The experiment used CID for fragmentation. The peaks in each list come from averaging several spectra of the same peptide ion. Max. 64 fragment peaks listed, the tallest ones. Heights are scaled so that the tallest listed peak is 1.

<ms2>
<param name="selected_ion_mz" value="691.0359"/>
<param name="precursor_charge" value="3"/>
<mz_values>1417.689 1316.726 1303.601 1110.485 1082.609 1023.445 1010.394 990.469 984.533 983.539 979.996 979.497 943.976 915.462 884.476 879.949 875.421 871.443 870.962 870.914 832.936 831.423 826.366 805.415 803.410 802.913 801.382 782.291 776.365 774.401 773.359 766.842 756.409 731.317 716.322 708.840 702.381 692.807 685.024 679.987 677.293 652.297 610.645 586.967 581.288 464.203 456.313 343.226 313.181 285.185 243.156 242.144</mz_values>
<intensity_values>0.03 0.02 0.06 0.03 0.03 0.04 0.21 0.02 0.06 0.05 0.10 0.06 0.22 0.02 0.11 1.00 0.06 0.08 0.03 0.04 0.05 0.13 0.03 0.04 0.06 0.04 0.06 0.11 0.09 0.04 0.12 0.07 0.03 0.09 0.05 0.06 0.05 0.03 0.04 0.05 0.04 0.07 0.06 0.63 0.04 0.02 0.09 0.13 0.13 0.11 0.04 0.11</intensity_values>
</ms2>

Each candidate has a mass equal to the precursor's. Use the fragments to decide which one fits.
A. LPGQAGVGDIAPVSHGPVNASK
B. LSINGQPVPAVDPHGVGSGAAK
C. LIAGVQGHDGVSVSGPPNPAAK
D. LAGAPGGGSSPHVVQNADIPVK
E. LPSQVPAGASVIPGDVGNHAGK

LAGAPGGGSSPHVVQNADIPVK (D). Compare the matched b and y ions: 3 for A, 1 for B, 1 for C, 18 for D and 1 for E.

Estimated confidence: 99%
What each peak is:
y3 343.226
y4 456.313
y7 756.409
y8 884.476
y9 983.539
y10 1082.609
y12 1316.726
y13^2+ 702.381
y15^2+ 774.401
y16^2+ 802.913
y17^2+ 831.423
y18^2+ 879.949
y19^2+ 915.462
y19^3+ 610.645
y20^2+ 943.976
y21^2+ 979.497
b3 242.144
b4 313.181
b8 581.288
y18-H2O^2+ 870.962
y18-NH3^2+ 871.443
a4 285.185
prec-H2O^3+ 685.024
y16^2+ M+1 803.410
y21^2+ M+1 979.996
y9 M+1 984.533